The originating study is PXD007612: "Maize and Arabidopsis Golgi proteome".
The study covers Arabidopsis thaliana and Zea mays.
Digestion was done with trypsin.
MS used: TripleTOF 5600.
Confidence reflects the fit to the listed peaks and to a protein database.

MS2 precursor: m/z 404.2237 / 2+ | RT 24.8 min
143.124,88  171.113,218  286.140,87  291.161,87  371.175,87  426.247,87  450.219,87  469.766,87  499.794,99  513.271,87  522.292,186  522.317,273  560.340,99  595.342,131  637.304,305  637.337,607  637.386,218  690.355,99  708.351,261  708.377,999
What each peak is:
522.292: y4
637.337: y5 +D
708.377: y6 +A
171.113: b2 +VA
286.140: b3 +D
690.355: y6-H2O
143.124: a2
Candidate peptides:
  VADSFIR | 70%